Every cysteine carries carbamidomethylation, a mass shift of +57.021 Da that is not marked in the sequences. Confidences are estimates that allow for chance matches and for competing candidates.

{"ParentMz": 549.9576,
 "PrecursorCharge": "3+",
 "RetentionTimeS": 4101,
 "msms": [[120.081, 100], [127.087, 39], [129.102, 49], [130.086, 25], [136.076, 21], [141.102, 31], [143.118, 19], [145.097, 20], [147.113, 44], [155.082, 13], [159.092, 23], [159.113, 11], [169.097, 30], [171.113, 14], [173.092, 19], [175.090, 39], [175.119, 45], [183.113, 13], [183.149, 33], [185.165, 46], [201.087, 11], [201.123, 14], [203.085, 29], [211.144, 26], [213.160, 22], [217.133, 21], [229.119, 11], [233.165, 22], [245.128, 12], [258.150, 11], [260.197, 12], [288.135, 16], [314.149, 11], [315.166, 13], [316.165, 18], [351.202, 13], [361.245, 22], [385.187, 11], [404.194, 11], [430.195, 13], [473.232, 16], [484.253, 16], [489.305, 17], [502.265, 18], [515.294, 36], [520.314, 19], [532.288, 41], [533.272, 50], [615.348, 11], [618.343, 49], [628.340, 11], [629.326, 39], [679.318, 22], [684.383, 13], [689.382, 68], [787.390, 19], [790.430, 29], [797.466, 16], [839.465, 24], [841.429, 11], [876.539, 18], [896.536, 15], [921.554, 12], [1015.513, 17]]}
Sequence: APFSVLGDATAEQTLK (99%)
Elemental formula: C73H118N18O25
Explained intensity: 39%
Bonds covered: 12 of 15
Source protein: Phosphoribosylformylglycinamidine synthase (purL, Q1D9V4)
Position in protein: 575-590
Assignments:
120.08,imm. F
129.10,y1-H2O+
130.09,y1-NH3+
141.10,a2+
147.11,y1+
169.10,b2+
260.20,y2+
316.17,b3+
361.25,y3+
385.19,b4-H2O+
430.20,TAEQ internal
484.25,b5-H2O+
489.31,y4+
502.27,b5+
615.35,b6+
618.34,y5+
689.38,y6+
787.39,b8+
790.43,y7+
1015.51,y10-H2O+

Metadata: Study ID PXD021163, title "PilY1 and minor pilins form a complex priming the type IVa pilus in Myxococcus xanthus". This one is from Myxococcus xanthus DK 1622. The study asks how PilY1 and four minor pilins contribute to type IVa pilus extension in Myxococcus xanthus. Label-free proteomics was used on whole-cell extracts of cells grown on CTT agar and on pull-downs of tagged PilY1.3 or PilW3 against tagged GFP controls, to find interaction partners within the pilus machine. Sample conditions: strain: DK1622 derivative. Proteolysis was carried out with trypsin. Source instrument: Q Exactive.